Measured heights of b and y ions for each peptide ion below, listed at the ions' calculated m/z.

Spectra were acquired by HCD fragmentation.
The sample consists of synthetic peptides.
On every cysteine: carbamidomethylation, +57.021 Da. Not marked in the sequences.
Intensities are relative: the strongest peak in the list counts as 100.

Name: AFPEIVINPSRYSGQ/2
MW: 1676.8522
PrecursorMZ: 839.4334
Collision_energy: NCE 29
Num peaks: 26
147.076 10 y1
204.098 8 y2
219.113 8 b2
291.130 4 y3
316.166 3 b3
445.208 15 b4
454.193 3 y4
558.292 20 b5
610.294 4 y5
657.361 24 b6
697.326 5 y6
730.381 56 y13++
770.445 5 b7
794.379 100 y7
803.915 3 y14++
884.488 2 b8
908.422 84 y8
1021.506 76 y9
1120.575 61 y10
1224.674 4 b11
1233.659 21 y11
1362.701 8 y12
1387.737 2 b12
1459.754 17 y13
1474.769 3 b13
1531.790 3 b14

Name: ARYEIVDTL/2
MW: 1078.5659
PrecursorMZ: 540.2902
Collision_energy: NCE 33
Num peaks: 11
132.102 23 y1
228.146 3 b2
233.150 29 y2
348.177 2 y3
391.209 2 b3
474.743 2 b8++
520.251 41 b4
633.336 68 b5
732.404 49 b6
847.431 100 b7
948.479 17 b8

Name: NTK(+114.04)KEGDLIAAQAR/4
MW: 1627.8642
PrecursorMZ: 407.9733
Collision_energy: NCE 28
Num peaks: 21
175.119 8 y1
187.611 2 y3++
216.098 9 b2
223.130 5 y4++
246.156 16 y2
258.648 5 y5++
358.190 1 b5++
374.215 37 y3
444.215 10 b7++
445.252 52 y4
458.236 4 b3
500.757 15 b8++
516.289 100 y5
522.278 1 y10++
557.299 6 b9++
592.817 3 b10++
629.373 2 y6
715.373 1 b5
772.395 1 b6
887.422 6 b7
1000.506 8 b8

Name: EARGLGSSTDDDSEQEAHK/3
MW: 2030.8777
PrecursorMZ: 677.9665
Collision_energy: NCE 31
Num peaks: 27
147.113 43 y1
284.172 59 y2
355.209 53 y3
357.188 14 b3
414.696 77 y7++
472.209 38 y8++
484.251 39 y4
527.294 33 b5
529.723 45 y9++
584.315 39 b6
587.236 10 y10++
602.757 15 b12++
612.310 65 y5
637.760 45 y11++
671.347 80 b7
741.353 59 y6
758.379 86 b8
774.824 12 b15++
828.385 100 y7
859.427 45 b9
943.412 80 y8
974.454 49 b10
1058.438 78 y9
1089.481 36 b11
1173.465 55 y10
1204.508 32 b12
1274.513 18 y11

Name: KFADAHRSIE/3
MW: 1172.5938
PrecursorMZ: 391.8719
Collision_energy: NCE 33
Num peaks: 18
148.060 100 y1
261.145 13 y2
321.172 96 y5++
347.208 7 b3
348.177 7 y3
356.690 89 y6++
413.720 11 b7++
414.204 52 y7++
457.236 17 b8++
462.235 22 b4
504.278 93 y4
513.778 4 b9++
523.257 83 y9++
533.272 4 b5
641.337 72 y5
712.374 54 y6
827.401 89 y7
898.438 37 y8

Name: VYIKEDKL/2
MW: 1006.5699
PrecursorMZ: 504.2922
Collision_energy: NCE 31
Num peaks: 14
132.102 14 y1
260.197 15 y2
263.139 63 b2
316.684 4 y5++
373.226 14 y6++
375.224 17 y3
376.223 8 b3
454.758 34 y7++
632.361 86 y5
633.361 26 b5
745.445 100 y6
748.388 10 b6
876.483 8 b7
908.509 43 y7

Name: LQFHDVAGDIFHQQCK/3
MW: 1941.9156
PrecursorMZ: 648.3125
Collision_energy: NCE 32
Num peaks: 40
147.113 25 y1
242.150 100 b2
307.143 32 y2
321.156 3 b5++
350.663 47 y5++
370.690 2 b6++
389.218 11 b3
406.208 3 b7++
424.198 30 y6++
435.202 20 y3
480.740 27 y7++
492.233 15 b9++
526.277 12 b4
538.253 3 y8++
563.261 40 y4
566.764 11 y9++
602.282 26 y10++
641.304 25 b5
651.817 18 y11++
690.838 8 b12++
700.320 79 y5
709.330 45 y12++
740.373 21 b6
754.868 7 b13++
777.860 58 y13++
811.410 11 b7
818.897 8 b14++
847.388 45 y6
851.394 43 y14++
868.431 7 b8
898.912 3 b15++
915.423 2 y15++
960.472 12 y7
983.458 65 b9
1075.499 5 y8
1132.520 17 y9
1203.557 22 y10
1243.611 9 b11
1302.626 8 y11
1417.653 13 y12

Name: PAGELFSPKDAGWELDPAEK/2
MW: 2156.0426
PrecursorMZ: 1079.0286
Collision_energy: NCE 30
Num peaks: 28
169.097 8 b2
226.119 4 b3
276.155 8 y2
347.193 8 y3
355.161 12 b4
444.245 100 y4
468.245 15 b5
559.272 8 y5
615.314 12 b6
672.356 8 y6
702.346 12 b7
801.399 4 y7
845.410 4 y15++
857.410 15 b16++
901.952 4 y16++
927.493 4 b9
994.984 8 y18++
1030.502 8 y19++
1042.520 12 b10
1044.500 4 y9
1230.564 8 y11
1356.658 8 b13
1455.711 27 y13
1485.701 8 b14
1542.743 15 y14
1598.785 12 b15
1689.812 8 y15
1713.812 46 b16